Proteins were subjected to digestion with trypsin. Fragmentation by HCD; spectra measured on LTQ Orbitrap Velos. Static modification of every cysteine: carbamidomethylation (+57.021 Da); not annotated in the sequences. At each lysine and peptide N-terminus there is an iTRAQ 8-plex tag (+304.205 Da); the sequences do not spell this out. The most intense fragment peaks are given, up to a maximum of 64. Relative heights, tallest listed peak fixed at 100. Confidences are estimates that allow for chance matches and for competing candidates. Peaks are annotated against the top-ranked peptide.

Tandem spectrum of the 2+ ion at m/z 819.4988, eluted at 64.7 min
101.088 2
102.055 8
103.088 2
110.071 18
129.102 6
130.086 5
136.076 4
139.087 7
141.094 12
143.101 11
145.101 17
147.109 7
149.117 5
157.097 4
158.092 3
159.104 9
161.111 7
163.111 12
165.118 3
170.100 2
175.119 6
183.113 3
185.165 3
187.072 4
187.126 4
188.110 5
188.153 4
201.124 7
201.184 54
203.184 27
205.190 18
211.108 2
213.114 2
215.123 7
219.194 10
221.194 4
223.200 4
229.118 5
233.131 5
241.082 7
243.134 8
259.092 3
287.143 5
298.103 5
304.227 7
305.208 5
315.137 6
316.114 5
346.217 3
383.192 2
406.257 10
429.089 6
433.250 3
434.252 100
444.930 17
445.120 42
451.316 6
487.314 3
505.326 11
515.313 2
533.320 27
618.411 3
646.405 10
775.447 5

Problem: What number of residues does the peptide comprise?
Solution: Length: 9 residues.

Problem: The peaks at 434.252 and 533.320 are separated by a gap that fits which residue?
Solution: The spacing comes out at 99.068. That corresponds to valine (V), residue mass 99.068.

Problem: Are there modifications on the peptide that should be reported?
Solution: No, there is none to report.

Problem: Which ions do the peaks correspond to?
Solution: y_1 451.316 | b_1 434.252 | b_2 533.320 | b_3 646.405 | b_4 775.447 | b_2-H2O 515.313 | a_1 406.257 | a_2 505.326 | a_3 618.411 | EEG-H2O internal 298.103 | EEG internal 316.114 | Imm-E 102.055 | whole tag 305.208

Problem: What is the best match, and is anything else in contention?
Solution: EVLEEGLLK
How sure: 0.99

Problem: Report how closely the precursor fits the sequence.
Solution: The error is -1.9 ppm relative to the theoretical m/z of 819.5003.

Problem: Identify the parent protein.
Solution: Myb-binding protein 1A (Mybbp1a, O35821, Rattus norvegicus), residues 285 to 293.

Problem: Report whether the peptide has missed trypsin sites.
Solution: The peptide contains none.

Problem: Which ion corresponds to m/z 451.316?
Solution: m/z 451.316 is identified as y_1, representing the last residue (K), charge 1+.